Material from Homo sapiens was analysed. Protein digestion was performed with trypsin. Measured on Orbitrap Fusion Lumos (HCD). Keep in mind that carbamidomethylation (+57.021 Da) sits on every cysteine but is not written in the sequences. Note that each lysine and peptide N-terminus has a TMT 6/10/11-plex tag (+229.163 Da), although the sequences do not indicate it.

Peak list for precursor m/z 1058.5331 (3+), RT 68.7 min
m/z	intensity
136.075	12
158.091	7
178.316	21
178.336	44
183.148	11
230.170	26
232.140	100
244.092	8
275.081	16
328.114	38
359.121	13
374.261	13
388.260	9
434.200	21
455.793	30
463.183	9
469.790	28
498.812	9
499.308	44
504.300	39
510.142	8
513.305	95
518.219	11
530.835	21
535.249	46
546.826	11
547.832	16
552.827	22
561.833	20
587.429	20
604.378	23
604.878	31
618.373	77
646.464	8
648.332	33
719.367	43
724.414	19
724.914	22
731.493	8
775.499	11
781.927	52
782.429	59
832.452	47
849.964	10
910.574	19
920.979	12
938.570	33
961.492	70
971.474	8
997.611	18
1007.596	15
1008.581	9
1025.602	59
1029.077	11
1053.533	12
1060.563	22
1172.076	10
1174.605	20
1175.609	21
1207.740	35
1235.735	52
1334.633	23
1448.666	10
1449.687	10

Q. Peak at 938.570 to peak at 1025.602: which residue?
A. Spacing 87.032 -> serine (S), residue mass 87.032.

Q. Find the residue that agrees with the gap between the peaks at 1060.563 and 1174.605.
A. The step is 114.042; asparagine (N) has residue mass 114.043 and matches it.

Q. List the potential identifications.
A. KSTYSPLPDDYNCNVELALTSDGR, confident, 99%

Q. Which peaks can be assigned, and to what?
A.
| m/z | ion |
|---|---|
| 136.075 | immonium Y |
| 158.091 | y1-NH3 |
| 230.170 | whole tag |
| 232.140 | y2 |
| 275.081 | internal NC |
| 328.114 | internal PDD |
| 388.260 | b3²⁺ |
| 434.200 | y4 |
| 469.790 | b4²⁺ |
| 504.300 | b5-H2O²⁺ |
| 513.305 | b5²⁺ |
| 518.219 | y5-NH3 |
| 535.249 | y5 |
| 552.827 | b6-H2O²⁺ |
| 561.833 | b6²⁺ |
| 587.429 | b1 |
| 618.373 | b7²⁺ |
| 646.464 | a2 |
| 648.332 | y6 |
| 719.367 | y7 |
| 724.414 | b9²⁺ |
| 724.914 | b9²⁺ 13C |
| 775.499 | b3 |
| 781.927 | b10²⁺ |
| 782.429 | b10²⁺ 13C |
| 832.452 | y8 |
| 910.574 | a4 |
| 938.570 | b4 |
| 961.492 | y9 |
| 997.611 | a5 |
| 1007.596 | b5-H2O |
| 1008.581 | b5-NH3 |
| 1025.602 | b5 |
| 1060.563 | y10 |
| 1174.605 | y11 |
| 1175.609 | y11 13C |
| 1207.740 | a7 |
| 1235.735 | b7 |
| 1334.633 | y12 |
| 1448.666 | y13 |

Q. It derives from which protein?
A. Large ribosomal subunit protein mL42 (MRPL42, Q9Y6G3), residues 33 to 56.

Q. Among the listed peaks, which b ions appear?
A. b1, b3, b4, b5, b6, b7, b9 and b10.

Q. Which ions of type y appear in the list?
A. y2, y4, y5, y6, y7, y8, y9, y10, y11, y12 and y13.